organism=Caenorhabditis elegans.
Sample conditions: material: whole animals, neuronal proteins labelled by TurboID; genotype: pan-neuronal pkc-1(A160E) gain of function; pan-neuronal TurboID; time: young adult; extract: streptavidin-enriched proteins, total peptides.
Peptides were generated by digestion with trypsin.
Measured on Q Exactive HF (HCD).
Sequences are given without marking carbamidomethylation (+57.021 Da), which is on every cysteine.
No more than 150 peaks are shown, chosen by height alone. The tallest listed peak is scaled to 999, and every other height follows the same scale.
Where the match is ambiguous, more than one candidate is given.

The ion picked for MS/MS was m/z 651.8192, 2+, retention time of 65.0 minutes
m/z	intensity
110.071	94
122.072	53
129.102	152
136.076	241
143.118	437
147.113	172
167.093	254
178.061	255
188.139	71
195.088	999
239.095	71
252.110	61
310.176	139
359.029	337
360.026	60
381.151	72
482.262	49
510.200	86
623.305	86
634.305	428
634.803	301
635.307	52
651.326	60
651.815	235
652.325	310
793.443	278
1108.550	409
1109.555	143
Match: GHGEEPLTATYK (0.99)
Chemical formula: C57H87N15O20 | Error: -1.0 ppm | Backbone bonds with an ion: 8 of 11 | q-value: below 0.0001 | From protein: Complex I-B14.7 (nduf-11, Q17512) | Location: 2-13 | Species: Caenorhabditis elegans | Precursor neutral mass: 1301.624 Da
Peak identities:
| m/z | ion |
|---|---|
| 147.113 | y1 +K |
| 310.176 | y2 +Y |
| 482.262 | y4 +AT |
| 793.443 | y7 +PLT |
| 1108.550 | y10 +GEE |
| 623.305 | y11(2+) +H |
| 195.088 | b2 +GH |
| 252.110 | b3 +G |
| 381.151 | b4 +E |
| 510.200 | b5 +E |
| 129.102 | y1-18 |
| 167.093 | a2 |
| 651.815 | precursor(2+) |
| 110.071 | imm(H) |
| 136.076 | imm(Y) |
| 1109.555 | y10 13C |